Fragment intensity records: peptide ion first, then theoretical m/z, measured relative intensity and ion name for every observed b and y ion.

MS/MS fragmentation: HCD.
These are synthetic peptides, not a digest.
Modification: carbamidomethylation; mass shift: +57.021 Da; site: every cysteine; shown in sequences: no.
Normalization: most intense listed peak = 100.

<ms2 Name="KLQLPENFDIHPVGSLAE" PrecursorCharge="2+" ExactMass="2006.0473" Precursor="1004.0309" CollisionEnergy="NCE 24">
<mass>219.10 242.19 370.24 476.24 483.33 575.30 668.36 672.36 709.42 716.88 762.87 766.42 794.93 809.42 819.41 838.44 883.44 894.99 922.50 930.50 939.98 970.54 1037.53 1085.56 1198.65 1298.64 1335.71 1524.73</mass>
<relInt>2.22 5.48 16.82 3.02 74.71 2.86 10.19 88.96 7.18 5.71 11.23 41.21 15.89 23.91 4.83 26.39 15.56 46.61 39.94 100.00 14.09 8.39 7.20 34.99 12.04 4.13 35.57 15.67</relInt>
<ion>"y2" "b2" "b3" "y5" "b4" "y6" "b11^2" "y7" "b6" "b12^2" "y14^2" "b13^2" "b14^2" "y8" "y15^2" "b15^2" "y16^2" "b16^2" "y9" "b17^2" "y17^2" "b8" "y10" "b9" "b10" "y12" "b11" "y14"</ion>
</ms2>

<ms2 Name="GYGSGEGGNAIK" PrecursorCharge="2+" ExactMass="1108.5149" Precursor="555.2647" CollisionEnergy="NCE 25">
<mass>147.11 221.09 260.20 278.11 331.23 365.15 373.20 416.71 422.17 445.22 502.30 526.75 559.32 688.36 745.38 832.42 889.44</mass>
<relInt>14.69 38.99 5.81 17.53 3.87 11.57 2.55 3.31 5.62 14.61 5.47 8.15 35.60 11.79 43.09 23.14 100.00</relInt>
<ion>"y1" "b2" "y2" "b3" "y3" "b4" "y8^2" "y9^2" "b5" "y10^2" "y5" "y11^2" "y6" "y7" "y8" "y9" "y10"</ion>
</ms2>

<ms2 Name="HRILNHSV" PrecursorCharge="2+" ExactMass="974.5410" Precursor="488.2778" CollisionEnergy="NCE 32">
<mass>118.09 205.12 294.17 317.69 342.18 386.22 429.74 520.34 634.38 771.44</mass>
<relInt>7.13 24.30 11.88 9.37 9.81 62.60 55.03 14.18 100.00 20.98</relInt>
<ion>"y1" "y2" "b2" "b5^2" "y3" "b6^2" "b7^2" "b4" "b5" "b6"</ion>
</ms2>

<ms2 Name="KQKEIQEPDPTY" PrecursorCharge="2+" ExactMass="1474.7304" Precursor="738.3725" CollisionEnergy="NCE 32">
<mass>182.08 257.16 283.13 378.22 380.18 385.26 442.75 491.27 495.21 514.30 548.79 592.26 597.31 627.38 647.84 721.30 755.44 884.48 981.54 1096.56 1193.62 1219.58 1294.66 1347.64</mass>
<relInt>8.14 7.67 30.76 0.73 100.00 7.16 2.98 3.46 7.94 8.36 17.76 25.90 3.81 19.59 3.39 2.55 18.84 44.07 3.72 55.32 0.80 3.11 1.01 0.68</relInt>
<ion>"y1" "b2" "y2" "b6^2" "y3" "b3" "b7^2" "b8^2" "y4" "b4" "b9^2" "y5" "b10^2" "b5" "b11^2" "y6" "b6" "b7" "b8" "b9" "b10" "y10" "b11" "y11"</ion>
</ms2>

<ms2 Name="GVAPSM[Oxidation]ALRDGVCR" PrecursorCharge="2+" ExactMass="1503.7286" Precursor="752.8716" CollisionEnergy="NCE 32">
<mass>157.10 175.12 228.13 335.15 438.23 473.75 491.24 606.27 639.31 743.38 1014.50 1330.62</mass>
<relInt>24.94 37.43 9.63 5.26 10.30 5.88 100.00 16.87 11.41 7.10 25.90 6.33</relInt>
<ion>"b2" "y1" "b3" "y2" "y7^2" "y8^2" "y4" "y5" "y11^2" "b8" "b10" "b13"</ion>
</ms2>

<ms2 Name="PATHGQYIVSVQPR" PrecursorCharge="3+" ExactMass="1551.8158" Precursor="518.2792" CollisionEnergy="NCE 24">
<mass>169.10 175.12 250.15 272.17 293.67 296.65 343.20 378.18 399.75 400.23 407.20 434.72 464.23 484.25 499.30 527.77 586.33 592.28 685.40 692.87 728.39 755.35 798.48 868.43 961.55 967.50</mass>
<relInt>4.04 1.64 2.52 11.79 5.20 11.32 11.03 61.72 1.77 18.42 2.20 51.56 1.67 14.65 22.74 8.36 100.00 9.58 99.71 4.97 4.05 54.00 10.28 31.35 3.42 4.30</relInt>
<ion>"b2" "y1" "y4^2" "y2" "y5^2" "b6^2" "y6^2" "b7^2" "y7^2" "y3" "b4" "b8^2" "b5" "b9^2" "y4" "b10^2" "y5" "b6" "y6" "y12^2" "y13^2" "b7" "y7" "b8" "y8" "b9"</ion>
</ms2>

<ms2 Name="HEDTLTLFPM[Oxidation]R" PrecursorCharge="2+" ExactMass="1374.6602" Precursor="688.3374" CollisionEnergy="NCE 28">
<mass>175.12 267.11 322.15 382.14 419.21 483.18 566.28 596.27 697.32 780.41 810.40 893.49 957.47 994.54 1109.57 1201.56 1238.61</mass>
<relInt>8.36 100.00 0.46 28.00 27.10 15.43 22.06 19.37 9.26 30.35 11.22 12.76 14.73 15.26 44.95 0.93 27.44</relInt>
<ion>"y1" "b2" "y2" "b3" "y3" "b4" "y4" "b5" "b6" "y6" "b7" "y7" "b8" "y8" "y9" "b10" "y10"</ion>
</ms2>